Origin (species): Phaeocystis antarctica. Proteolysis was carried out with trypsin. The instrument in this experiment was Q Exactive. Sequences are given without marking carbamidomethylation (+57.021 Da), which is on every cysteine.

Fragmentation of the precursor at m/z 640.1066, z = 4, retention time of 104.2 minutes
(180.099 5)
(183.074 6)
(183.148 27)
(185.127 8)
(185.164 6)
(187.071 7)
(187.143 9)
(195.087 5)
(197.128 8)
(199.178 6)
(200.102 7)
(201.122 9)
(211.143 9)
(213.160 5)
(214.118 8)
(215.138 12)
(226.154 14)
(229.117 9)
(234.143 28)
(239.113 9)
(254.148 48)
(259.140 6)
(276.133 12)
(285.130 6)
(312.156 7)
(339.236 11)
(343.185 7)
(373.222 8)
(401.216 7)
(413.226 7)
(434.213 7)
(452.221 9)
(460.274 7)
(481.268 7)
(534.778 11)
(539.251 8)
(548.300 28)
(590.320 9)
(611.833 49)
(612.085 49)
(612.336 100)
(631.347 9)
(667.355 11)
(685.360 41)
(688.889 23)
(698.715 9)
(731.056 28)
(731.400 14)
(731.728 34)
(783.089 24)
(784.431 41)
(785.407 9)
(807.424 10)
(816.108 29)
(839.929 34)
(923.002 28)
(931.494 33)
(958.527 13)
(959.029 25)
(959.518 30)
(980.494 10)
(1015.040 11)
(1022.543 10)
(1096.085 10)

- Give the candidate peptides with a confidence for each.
  - LPGVFQAPIRPDVVHFVHTNVSK | 0.99

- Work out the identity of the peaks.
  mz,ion
234.14,y2
548.30,y5
685.36,y6
343.19,y6^2
784.43,y7
931.49,y8
534.78,y9^2
923.00,y16^2
958.53,y17^2
1022.54,y18^2
1096.09,y19^2
731.06,y19^3
783.09,y21^3
611.83,y22^4
211.14,b2
667.36,y6-H2O
183.15,a2
254.15,int(PGV)
312.16,int(PDV)
401.22,int(PGVF)
452.22,int(VHTN)
612.09,y22^4+i
612.34,y22^4+2i
959.03,y17^2+i